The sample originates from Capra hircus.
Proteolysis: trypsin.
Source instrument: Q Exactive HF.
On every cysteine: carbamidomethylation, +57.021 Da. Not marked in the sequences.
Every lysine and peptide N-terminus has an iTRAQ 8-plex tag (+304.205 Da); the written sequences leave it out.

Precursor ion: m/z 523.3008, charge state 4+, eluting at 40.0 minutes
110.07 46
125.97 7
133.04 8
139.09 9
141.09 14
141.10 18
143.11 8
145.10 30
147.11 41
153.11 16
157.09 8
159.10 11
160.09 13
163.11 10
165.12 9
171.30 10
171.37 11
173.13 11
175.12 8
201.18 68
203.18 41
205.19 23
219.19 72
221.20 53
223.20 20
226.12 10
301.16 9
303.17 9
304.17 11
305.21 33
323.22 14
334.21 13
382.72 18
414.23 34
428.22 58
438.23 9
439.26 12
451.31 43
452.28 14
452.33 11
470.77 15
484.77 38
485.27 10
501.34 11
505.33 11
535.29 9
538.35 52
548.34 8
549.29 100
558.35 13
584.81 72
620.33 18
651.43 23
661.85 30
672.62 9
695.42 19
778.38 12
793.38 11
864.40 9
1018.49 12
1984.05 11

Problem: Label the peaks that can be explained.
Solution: 451.31 y1 +K, 538.35 y2 +S, 651.43 y3 +L, 501.34 b2 +PV, 558.35 b3 +G, 695.42 b4 +H, 428.22 b5^2 +C, 484.77 b6^2 +L, 549.29 b7^2 +E, 584.81 b8^2 +A, 620.33 b9^2 +A, 661.85 b10-H2O^2, 110.07 immonium H, 133.04 immonium C(cam), 305.21 cleaved tag

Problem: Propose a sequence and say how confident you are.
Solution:
  PVGHCLEAATVLSK, probability 0.99

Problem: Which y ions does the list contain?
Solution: y1, y2 and y3.

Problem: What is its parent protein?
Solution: Pyruvate dehydrogenase E1 component subunit beta (PDHB, A0A452EB05), residues 245 to 258; it is shared, with other genes numbering 2.

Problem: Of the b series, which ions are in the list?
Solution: b2, b3, b4, b5, b6, b7, b8 and b9.